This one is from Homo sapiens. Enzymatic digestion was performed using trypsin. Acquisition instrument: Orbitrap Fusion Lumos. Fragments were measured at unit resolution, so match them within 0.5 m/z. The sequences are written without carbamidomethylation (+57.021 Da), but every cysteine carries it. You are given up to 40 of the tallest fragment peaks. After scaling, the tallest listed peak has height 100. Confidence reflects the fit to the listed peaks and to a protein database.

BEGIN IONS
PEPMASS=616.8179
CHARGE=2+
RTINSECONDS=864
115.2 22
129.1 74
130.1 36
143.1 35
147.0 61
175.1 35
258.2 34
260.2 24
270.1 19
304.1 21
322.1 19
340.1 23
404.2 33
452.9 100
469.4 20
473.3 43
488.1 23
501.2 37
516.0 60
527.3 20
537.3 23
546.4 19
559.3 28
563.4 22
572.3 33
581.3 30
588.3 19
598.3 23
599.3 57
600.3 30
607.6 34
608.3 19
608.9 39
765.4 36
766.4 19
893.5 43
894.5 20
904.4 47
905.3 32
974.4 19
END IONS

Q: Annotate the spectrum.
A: y1-H2O 129.1, y1 147.0, a2 175.1, y2 260.2, b3-H2O 322.1, b3 340.1, y8 2+ 516.0, y4 537.3, y9 2+ 559.3, b5-H2O 563.4, b5 581.3, precursor-H2O 2+ 607.6, y6 765.4, y6 isotope 766.4, y7 893.5, y7 isotope 894.5

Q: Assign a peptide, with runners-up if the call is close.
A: DSHKIDNYLK [very high, 99%]

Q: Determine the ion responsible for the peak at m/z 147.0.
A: The ion y1 gives the peak at m/z 147.0; it corresponds to the last residue (K), charge 1+.

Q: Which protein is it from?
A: Prolactin (PRL, P01236), residues 206 to 215.

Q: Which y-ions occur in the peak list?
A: y1, y2, y4, y6, y7, y8 and y9.